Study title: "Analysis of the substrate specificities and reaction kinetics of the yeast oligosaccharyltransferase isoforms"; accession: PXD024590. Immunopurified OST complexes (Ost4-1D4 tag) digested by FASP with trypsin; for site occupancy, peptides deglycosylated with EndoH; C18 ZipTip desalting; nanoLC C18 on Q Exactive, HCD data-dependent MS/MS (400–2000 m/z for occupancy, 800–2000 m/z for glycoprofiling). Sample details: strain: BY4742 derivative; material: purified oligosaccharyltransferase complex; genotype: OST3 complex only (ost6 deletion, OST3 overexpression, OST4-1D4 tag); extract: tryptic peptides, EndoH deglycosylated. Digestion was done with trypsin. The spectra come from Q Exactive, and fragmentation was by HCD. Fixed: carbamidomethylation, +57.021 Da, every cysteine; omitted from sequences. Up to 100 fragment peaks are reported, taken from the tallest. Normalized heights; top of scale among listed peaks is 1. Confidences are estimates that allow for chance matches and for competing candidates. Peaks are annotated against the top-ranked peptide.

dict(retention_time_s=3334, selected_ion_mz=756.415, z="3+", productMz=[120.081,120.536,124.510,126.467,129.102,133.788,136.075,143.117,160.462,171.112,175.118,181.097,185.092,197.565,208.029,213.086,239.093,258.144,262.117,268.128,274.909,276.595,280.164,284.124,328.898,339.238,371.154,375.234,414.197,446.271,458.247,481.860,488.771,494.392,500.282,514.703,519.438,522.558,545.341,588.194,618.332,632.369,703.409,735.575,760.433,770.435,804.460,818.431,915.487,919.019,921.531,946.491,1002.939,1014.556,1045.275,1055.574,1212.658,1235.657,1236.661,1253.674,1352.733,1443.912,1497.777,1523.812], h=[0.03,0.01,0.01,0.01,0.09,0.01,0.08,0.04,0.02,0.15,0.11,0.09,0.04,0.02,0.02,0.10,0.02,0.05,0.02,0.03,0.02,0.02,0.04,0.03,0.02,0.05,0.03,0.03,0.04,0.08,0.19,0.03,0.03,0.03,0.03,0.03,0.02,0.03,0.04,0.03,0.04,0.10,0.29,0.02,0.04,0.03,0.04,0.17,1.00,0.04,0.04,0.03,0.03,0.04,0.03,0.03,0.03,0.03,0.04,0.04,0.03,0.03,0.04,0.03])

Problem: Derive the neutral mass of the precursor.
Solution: Using (m/z − 1.00728) × 3, the mass is 2266.223 Da.

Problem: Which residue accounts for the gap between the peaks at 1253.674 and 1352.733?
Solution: Observed difference: 99.059. Matching residue: valine (V). Residue mass: 99.068.

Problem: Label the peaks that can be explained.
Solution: 143.117 [a2+], 171.112 [b2+], 175.118 [y1+], 185.092 [int. SP], 213.086 [int. PD], 258.144 [b3+], 284.124 [int. PDA], 339.238 [int. PLK], 371.154 [int. PDAS], 375.234 [y3+], 414.197 [b5-H2O+], 446.271 [y4+], 458.247 [y9++], 545.341 [y5+], 618.332 [b13-H2O++], 632.369 [y6+], 703.409 [y7+], 770.435 [b8+], 818.431 [y8+], 915.487 [y9+], 1014.556 [y10+], 1055.574 [b11+], 1212.658 [y12+], 1235.657 [b13-H2O+], 1236.661 [b13-H2O+ isotope], 1253.674 [b13+], 1352.733 [b14+], 1497.777 [y15+]

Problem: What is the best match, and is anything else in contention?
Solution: VASSSPLKPTSPTVPDASVASLR (0.99)